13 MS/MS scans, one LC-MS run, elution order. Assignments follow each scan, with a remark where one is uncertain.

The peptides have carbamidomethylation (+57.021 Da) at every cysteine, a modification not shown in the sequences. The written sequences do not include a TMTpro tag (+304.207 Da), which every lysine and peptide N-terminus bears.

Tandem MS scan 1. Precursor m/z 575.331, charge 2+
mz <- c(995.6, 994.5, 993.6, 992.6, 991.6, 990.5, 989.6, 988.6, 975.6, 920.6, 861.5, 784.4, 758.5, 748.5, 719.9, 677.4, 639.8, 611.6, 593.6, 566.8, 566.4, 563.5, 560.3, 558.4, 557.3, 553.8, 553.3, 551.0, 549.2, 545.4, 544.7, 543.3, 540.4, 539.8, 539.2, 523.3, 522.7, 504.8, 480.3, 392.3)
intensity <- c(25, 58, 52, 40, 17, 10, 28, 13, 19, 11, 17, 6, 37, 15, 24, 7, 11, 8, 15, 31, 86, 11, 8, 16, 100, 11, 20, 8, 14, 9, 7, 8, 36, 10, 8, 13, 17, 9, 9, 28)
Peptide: SPSTALNR
Confidence in the match: 0.80
Identified fragments: 758.5 is y7 | 392.3 is b1 | 677.4 is b4 | 748.5 is b5 | 861.5 is b6 | 975.6 is b7 | 557.3 is y5-NH3 | 566.4 is prec-H2O^2

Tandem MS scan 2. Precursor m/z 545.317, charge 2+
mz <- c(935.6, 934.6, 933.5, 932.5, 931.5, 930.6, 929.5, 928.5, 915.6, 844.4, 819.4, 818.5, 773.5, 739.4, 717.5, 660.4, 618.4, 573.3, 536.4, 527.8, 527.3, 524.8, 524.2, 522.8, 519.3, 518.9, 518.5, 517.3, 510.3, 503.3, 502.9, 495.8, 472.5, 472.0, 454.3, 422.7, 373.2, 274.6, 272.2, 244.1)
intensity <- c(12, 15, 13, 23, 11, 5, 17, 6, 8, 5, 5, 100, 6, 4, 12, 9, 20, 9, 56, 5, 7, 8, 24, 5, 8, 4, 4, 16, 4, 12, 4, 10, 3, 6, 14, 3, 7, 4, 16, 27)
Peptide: no confident match

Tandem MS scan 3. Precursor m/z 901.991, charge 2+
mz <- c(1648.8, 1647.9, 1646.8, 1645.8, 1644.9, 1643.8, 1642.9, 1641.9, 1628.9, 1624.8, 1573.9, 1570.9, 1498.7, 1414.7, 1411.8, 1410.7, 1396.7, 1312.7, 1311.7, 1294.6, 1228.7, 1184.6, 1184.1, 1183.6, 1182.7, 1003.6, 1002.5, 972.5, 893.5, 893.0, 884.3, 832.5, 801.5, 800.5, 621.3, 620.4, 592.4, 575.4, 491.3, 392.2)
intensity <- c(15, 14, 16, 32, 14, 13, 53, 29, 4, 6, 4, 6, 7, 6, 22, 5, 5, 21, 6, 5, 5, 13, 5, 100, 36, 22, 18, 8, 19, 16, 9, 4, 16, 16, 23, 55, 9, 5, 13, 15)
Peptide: unidentified

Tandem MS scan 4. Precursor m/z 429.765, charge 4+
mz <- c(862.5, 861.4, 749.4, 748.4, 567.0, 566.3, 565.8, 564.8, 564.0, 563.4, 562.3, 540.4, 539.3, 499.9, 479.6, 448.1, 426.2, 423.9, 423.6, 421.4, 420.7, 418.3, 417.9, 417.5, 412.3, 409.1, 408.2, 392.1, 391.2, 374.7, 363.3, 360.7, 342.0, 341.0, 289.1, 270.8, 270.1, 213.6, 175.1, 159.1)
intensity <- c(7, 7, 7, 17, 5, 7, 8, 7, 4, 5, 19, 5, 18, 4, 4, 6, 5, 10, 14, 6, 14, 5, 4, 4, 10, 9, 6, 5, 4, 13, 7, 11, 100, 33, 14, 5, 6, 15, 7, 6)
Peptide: unassigned

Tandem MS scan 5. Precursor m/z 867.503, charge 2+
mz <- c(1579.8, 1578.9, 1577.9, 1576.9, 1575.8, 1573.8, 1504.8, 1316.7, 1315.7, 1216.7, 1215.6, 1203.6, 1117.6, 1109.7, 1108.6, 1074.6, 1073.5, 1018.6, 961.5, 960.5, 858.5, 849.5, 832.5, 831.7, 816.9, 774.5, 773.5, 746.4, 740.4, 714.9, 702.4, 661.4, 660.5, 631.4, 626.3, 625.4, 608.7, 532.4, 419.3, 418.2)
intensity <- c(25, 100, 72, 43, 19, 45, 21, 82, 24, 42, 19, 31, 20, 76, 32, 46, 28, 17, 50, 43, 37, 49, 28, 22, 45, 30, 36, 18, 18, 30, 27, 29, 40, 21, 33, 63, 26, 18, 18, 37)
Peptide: no peptide assigned

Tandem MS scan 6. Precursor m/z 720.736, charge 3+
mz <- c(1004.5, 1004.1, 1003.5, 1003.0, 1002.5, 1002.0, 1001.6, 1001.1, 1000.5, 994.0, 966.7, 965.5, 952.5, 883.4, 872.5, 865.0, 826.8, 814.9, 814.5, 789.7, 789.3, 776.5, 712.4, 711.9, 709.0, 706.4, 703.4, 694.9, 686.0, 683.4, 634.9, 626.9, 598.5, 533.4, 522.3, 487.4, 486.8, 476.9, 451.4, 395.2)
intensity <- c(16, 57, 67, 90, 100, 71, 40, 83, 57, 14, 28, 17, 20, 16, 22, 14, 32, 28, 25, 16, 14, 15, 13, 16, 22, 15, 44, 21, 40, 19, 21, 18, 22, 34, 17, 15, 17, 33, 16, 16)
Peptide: no peptide assigned

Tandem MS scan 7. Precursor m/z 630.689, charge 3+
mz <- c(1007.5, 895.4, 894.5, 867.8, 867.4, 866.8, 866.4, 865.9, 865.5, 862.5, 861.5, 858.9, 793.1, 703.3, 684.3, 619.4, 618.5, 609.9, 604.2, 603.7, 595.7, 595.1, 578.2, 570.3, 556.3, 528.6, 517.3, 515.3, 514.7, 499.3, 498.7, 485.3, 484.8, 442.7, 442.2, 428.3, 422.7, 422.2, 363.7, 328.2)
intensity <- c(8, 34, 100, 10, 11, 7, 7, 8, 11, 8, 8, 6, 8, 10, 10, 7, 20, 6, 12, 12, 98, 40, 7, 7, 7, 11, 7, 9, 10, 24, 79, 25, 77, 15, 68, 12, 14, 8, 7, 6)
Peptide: unidentified

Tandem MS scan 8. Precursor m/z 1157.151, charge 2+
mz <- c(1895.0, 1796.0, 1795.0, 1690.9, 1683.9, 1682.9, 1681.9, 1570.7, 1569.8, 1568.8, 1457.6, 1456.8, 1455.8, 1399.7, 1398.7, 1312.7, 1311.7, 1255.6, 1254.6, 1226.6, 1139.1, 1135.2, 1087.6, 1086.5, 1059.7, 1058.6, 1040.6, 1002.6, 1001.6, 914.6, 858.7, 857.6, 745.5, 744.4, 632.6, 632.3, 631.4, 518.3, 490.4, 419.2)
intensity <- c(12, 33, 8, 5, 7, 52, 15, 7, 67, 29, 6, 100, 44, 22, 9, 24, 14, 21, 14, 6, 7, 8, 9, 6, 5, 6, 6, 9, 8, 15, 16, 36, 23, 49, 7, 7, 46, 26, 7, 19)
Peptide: none found

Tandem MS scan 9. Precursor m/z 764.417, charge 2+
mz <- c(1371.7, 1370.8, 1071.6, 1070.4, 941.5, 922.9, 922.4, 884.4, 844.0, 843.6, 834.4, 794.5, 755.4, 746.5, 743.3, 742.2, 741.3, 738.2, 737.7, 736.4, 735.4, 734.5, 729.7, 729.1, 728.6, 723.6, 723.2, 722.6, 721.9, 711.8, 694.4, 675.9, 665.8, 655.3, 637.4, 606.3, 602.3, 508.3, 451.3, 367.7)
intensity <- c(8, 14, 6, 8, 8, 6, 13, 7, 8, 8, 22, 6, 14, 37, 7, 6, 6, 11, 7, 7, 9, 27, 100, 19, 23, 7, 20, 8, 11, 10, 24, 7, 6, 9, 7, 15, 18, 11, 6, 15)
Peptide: unknown

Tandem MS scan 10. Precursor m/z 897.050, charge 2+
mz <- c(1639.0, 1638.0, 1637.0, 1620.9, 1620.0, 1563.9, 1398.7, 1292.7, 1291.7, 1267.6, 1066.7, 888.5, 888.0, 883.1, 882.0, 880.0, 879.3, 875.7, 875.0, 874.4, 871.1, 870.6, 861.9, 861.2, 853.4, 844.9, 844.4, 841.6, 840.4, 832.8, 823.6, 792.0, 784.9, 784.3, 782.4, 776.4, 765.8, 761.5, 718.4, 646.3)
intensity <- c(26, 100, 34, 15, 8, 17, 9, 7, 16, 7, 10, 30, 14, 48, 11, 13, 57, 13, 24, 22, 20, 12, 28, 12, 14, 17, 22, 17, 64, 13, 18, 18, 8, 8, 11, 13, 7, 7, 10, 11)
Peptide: unassigned

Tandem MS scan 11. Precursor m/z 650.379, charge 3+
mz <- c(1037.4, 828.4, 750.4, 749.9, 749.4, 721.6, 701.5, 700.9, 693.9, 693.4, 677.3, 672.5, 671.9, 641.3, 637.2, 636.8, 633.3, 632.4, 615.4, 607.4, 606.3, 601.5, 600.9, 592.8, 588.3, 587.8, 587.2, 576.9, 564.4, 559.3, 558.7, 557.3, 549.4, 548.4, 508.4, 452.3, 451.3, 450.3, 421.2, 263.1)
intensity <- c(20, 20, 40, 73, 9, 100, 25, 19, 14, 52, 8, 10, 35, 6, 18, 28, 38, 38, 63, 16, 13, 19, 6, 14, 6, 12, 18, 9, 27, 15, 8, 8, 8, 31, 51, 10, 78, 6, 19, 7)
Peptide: none found

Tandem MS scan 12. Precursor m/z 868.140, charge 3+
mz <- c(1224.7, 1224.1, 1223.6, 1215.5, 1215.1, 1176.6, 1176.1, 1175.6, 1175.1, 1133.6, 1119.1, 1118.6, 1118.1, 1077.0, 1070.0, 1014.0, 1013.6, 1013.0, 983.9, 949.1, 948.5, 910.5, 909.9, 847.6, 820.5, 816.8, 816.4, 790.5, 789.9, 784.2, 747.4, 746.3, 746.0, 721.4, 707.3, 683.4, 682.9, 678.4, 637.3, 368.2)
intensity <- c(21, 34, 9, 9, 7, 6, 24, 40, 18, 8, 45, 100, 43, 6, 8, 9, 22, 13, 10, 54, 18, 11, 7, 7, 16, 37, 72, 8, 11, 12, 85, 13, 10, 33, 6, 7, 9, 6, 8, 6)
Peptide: no reliable match

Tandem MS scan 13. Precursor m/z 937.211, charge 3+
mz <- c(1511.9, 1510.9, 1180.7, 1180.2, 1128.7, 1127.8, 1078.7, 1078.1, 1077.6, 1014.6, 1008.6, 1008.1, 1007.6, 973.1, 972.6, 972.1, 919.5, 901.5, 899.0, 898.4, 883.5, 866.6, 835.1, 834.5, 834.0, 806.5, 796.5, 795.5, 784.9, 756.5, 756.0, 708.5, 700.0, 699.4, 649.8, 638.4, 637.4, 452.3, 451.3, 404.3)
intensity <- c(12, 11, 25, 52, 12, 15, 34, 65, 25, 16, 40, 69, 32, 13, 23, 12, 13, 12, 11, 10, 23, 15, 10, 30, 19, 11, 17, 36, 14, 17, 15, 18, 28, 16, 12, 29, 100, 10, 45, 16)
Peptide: none found

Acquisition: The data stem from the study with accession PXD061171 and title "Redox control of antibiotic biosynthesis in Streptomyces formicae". Sample source (organism): Streptomyces formicae. Sample details: material: whole-cell biomass; medium: SFM agar; time: 5 days growth. Proteolysis: trypsin. The instrument in this experiment was Orbitrap Eclipse; ions were fragmented by CID. Fragment tolerance: 0.5 m/z.